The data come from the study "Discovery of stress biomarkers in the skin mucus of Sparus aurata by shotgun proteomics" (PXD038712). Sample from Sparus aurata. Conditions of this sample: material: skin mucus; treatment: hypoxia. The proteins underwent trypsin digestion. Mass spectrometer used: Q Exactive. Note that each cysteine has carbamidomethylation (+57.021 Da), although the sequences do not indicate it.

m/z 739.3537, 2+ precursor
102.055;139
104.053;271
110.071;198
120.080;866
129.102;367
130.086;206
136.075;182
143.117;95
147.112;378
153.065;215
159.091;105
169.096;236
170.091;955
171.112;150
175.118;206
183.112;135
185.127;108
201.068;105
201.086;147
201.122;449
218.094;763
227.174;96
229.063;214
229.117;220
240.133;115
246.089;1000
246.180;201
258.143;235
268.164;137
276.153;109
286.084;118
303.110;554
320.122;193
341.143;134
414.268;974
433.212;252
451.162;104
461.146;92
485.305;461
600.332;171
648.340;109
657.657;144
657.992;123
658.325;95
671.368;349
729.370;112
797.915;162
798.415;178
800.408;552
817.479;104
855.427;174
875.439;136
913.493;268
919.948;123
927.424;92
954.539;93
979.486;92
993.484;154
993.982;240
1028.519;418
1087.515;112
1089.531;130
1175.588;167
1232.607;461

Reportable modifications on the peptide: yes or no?
Modifications to report: none.

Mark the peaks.
147.11 y1 +K, 246.18 y2 +V, 414.27 y4 +PA, 485.31 y5 +A, 600.33 y6 +D, 671.37 y7 +A, 800.41 y8 +E, 913.49 y9 +I, 1028.52 y10 +D, 1175.59 y11 +F, 1232.61 y12 +G, 246.09 b2 +NM, 303.11 b3 +G, 129.10 y1-H2O, 130.09 y1-NH3, 229.06 b2-NH3, 286.08 b3-NH3, 218.09 a2, 143.12 internal AV-CO, 169.10 internal AP, 171.11 internal AV, 201.09 internal EA, 201.12 internal DI-CO, 229.12 internal DI, 240.13 internal APA, 268.16 internal PAV, 320.12 internal GFD, 451.16 internal MGFD, 102.06 E immonium, 104.05 M immonium, 120.08 F immonium

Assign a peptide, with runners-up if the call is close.
NMGFDIEADAPAVK, probability 99%

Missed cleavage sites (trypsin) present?
Zero.

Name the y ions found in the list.
y1, y2, y4, y5, y6, y7, y8, y9, y10, y11 and y12.